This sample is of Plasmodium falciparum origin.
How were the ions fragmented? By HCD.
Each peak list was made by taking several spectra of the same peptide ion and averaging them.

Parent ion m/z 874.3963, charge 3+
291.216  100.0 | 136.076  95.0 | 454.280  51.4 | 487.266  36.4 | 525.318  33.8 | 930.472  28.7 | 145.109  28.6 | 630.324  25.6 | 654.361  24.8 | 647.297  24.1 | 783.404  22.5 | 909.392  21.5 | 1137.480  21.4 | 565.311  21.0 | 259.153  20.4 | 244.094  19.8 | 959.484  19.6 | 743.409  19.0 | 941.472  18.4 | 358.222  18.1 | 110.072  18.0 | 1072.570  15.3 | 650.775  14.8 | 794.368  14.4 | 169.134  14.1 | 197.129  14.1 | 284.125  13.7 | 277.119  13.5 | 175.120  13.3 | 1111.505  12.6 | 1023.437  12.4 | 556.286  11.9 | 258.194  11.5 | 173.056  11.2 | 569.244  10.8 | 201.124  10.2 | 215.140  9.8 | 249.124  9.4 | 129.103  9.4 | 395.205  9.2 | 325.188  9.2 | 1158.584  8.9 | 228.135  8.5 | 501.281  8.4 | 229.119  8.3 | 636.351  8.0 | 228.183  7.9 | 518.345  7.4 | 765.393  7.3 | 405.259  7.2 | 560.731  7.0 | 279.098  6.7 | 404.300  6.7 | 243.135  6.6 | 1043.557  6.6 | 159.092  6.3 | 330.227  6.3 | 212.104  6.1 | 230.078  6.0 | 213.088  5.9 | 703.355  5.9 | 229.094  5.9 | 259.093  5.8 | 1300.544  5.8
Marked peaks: 291.22 -> y1 | 454.28 -> y2 | 525.32 -> y3 | 654.36 -> y4 | 783.40 -> y5 | 930.47 -> y6 | 1043.56 -> y7 | 1158.58 -> y8 | 259.15 -> b1 | 358.22 -> b2 | 487.27 -> b3 | 647.30 -> b4 | 794.37 -> b5 | 909.39 -> b6 | 1023.44 -> b7 | 1137.48 -> b8 | 1300.54 -> b9 | 636.35 -> y4-H2O | 765.39 -> y5-H2O | 330.23 -> a2 | 201.12 -> int VE-CO | 229.09 -> int NN | 229.12 -> int VE | 230.08 -> int DN | 249.12 -> int FE-CO | 259.09 -> int EE | 277.12 -> int FE | 279.10 -> int YD | 136.08 -> imm. Y | 145.11 -> cleaved tag
Shortlist:
  [iTRAQ4plex]-NVEC[Carbamidomethyl]FDNNYYDIFEEAYK[iTRAQ4plex] (very strong)
Modified residues: an iTRAQ 4-plex tag on the N-terminus, carbamidomethylation on C4 and an iTRAQ 4-plex tag on K18 | Chemical formula: C113[13C]6H165N25[15N]2O38S | Theoretical neutral mass: 2620.1672 Da | Intensity explained: 62% | Cleavages seen: 17 of 17 | Order not shown by the fragments: none